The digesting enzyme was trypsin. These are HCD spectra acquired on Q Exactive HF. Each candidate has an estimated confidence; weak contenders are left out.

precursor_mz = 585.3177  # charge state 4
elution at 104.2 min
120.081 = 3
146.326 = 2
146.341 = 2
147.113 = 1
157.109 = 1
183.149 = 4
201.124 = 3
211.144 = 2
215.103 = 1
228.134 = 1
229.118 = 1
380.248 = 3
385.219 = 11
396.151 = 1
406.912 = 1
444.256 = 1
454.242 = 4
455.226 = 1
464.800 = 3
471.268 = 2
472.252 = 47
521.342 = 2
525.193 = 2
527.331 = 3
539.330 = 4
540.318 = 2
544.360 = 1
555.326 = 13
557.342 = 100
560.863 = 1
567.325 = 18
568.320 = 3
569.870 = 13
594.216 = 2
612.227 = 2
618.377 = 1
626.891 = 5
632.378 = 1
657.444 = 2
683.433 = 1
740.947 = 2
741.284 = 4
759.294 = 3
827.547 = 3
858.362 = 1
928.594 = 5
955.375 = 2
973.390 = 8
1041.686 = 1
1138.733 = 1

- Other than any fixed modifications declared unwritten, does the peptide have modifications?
  No, there is none to report.

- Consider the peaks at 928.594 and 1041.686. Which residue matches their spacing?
  The residue matching the gap of 113.092 is leucine or isoleucine (L/I), residue mass 113.084.

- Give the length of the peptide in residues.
  The peptide is 21 residues long.

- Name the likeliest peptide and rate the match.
  EEHESFVDINPLTGIILRGAK, 99%

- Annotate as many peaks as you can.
  120.081  immonium F
147.113  y1
201.124  y2-NH3
380.248  y11^3
396.151  b3
464.800  y9^2
521.342  y10^2
525.193  b4
544.360  y5
560.863  y11-H2O^2
569.870  y11^2
594.216  b5-H2O
612.227  b5
618.377  y12-NH3^2
626.891  y12^2
657.444  y6
683.433  y13^2
740.947  y14^2
741.284  b6-H2O
759.294  b6
827.547  y8
858.362  b7
928.594  y9
955.375  b8-H2O
973.390  b8
1041.686  y10
1138.733  y11

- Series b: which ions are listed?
  b3, b4, b5, b6, b7 and b8.

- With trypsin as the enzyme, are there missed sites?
  1 skipped, after R18.

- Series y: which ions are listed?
  y1, y5, y6, y8, y9, y10, y11, y12, y13 and y14.

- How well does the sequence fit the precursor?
  Referenced to the computed m/z of 585.3155, the error is +3.8 ppm.